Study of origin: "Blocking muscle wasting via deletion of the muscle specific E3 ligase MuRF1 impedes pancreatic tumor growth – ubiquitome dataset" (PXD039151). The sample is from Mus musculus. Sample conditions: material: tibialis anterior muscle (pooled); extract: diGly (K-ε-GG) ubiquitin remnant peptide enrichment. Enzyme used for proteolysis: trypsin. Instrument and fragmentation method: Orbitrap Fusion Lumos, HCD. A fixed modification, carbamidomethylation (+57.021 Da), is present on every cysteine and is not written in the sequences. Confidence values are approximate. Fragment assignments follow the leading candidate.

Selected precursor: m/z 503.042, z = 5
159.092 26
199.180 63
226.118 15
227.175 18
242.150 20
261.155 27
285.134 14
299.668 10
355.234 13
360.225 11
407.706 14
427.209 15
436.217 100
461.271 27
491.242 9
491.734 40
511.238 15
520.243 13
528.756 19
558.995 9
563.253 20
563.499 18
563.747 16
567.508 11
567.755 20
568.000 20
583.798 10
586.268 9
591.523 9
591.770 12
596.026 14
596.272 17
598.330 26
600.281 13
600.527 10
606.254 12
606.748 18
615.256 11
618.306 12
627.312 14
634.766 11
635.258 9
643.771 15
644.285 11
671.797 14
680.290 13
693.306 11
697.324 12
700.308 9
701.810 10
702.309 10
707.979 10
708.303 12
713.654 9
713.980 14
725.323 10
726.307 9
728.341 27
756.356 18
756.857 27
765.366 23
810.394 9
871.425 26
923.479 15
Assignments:
261.155 → y2 +NK
360.225 → y3 +V
461.271 → y4 +T
598.330 → y5 +H
299.668 → y5++
407.706 → y7++ +SE
871.425 → y8 +G
436.217 → y8++
528.756 → y10++ +GQ
586.268 → y11++ +D
701.810 → y14++ +GSS
227.175 → b2 +LI
355.234 → b3 +Q
923.479 → b7
583.798 → b9++ +WG
627.312 → b10++ +S
728.341 → b12++ +SD
756.857 → b13++ +G
427.209 → y8-H2O++
491.242 → y9-H2O++
491.734 → y9-NH3++
520.243 → y10-NH3++
693.306 → y14-NH3++
618.306 → b10-H2O++
199.180 → a2
242.150 → internal IQ
285.134 → internal FH
159.092 → imm W
702.309 → y14++ isotope
First choice: LIQFHFHWGSSDGQGSEHTVNK
Confidence: 0.99
Modifications: none; Formula: C112H159N33O34; Calculated mass: 2510.1727 Da; Share of listed intensity explained: 58%; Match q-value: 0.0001; Residues the ladder does not order: F4-H7, S16-E17, N21-K22